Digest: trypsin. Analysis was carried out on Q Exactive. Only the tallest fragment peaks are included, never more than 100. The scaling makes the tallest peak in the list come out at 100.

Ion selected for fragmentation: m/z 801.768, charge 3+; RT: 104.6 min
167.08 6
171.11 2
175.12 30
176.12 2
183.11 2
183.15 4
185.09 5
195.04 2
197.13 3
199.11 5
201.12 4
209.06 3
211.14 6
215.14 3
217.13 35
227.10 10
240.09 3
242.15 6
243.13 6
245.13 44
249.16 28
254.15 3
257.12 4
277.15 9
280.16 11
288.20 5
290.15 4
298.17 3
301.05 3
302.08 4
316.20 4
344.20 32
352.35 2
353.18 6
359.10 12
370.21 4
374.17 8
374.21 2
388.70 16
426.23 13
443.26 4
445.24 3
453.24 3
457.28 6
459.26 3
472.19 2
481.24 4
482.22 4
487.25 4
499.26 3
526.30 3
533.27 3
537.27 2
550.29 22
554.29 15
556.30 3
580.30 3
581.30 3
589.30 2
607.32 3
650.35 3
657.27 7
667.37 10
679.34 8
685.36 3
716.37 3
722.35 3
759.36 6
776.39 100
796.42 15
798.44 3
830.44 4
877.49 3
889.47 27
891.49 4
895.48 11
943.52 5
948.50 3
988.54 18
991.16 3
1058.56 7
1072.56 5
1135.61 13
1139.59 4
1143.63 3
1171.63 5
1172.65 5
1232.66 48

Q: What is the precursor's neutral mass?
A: 2402.282 Da, found by subtracting 1.00728 from the m/z and multiplying the difference by 3.

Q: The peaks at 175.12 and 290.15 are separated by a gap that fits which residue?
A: The distance between the peaks is 115.03, which fits the residue mass of aspartate (D), 115.03.

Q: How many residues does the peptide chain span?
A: Number of residues: 20.

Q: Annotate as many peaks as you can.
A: 776.39 [y6], 1232.66 [y10], 245.13 [internal PF], 217.13 [internal PF-CO], 344.20 [internal VPF], 175.12 [y1], 249.16 [a2], 889.47 [y7], 550.29 [y4], 988.54 [y8], 388.70 [y6++], 554.29 [internal PSIQQ], 1135.61 [y9], 426.23 [internal PSIQ], 280.16 [internal LPS-H2O], 227.10 [internal PE], 277.15 [b2], 374.17 [internal PEF], 679.34 [y5], 242.15 [internal IQ], 759.36 [y6-NH3], 457.28 [internal PFVL], 167.08 [internal PS-H2O], 243.13 [internal LE], 211.14 [internal LP], 1072.56 [b9], 1171.63 [b10], 199.11 [internal PE-CO], 185.09 [internal PS], 943.52 [b8], 830.44 [b7], 183.15 [internal LP-CO], 370.21 [internal IQQ], 290.15 [y2], 201.12 [internal SI], 443.26 [internal VPFV], 257.12 [internal QQ], 298.17 [internal LPS], 445.24 [y7++], 1143.63 [a10], 215.14 [internal LE-CO], 556.30 [b5-H2O], 533.27 [y4-NH3], 685.36 [b6-NH3], 197.13 [internal VP], 183.11 [internal SI-H2O]

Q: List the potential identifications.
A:
1. YLPSIQQLEVPFVLPEFIDR (0.99)

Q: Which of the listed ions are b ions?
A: b2, b7, b8, b9 and b10.

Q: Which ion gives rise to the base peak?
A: The ion y6 accounts for m/z 776.39: the last 6 residues (PEFIDR), charge 1+.

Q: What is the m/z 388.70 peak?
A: At m/z 388.70 the ion is y6++, which denotes the last 6 residues (PEFIDR), charge 2+.